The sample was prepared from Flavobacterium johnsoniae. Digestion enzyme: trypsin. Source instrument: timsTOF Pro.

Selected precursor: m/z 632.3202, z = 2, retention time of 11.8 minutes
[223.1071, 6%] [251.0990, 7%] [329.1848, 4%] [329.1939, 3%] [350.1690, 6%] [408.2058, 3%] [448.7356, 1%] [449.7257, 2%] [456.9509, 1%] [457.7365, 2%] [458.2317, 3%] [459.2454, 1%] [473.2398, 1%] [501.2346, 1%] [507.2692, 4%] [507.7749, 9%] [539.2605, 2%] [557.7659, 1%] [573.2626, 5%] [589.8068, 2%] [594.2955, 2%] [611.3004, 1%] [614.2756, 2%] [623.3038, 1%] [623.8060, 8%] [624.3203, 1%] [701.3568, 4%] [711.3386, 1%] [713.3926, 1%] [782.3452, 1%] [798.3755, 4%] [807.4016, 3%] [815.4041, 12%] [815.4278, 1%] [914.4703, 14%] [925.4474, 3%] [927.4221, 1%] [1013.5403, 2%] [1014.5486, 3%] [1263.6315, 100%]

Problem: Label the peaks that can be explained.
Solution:
329.19,y3 +GPR
458.23,y4 +E
573.26,y5 +D
701.36,y6 +K
815.40,y7 +N
408.21,y7(2+)
914.47,y8 +V
457.74,y8(2+)
1013.54,y9 +V
507.27,y9(2+)
251.10,b2 +SY
350.17,b3 +V
798.38,y7-NH3
448.74,y8-H2O(2+)
223.11,a2
623.30,precursor-H2O(2+)
623.81,precursor-NH3(2+)
1263.63,precursor
1014.55,y9 13C

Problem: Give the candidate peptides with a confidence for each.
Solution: SYVVNKDEGPR
Probability correct: 0.99

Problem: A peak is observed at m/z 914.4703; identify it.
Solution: Ion y8 is the peak at m/z 914.4703: the last 8 residues (VNKDEGPR), charge 1+.

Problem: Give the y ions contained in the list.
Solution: y3, y4, y5, y6, y7, y8 and y9.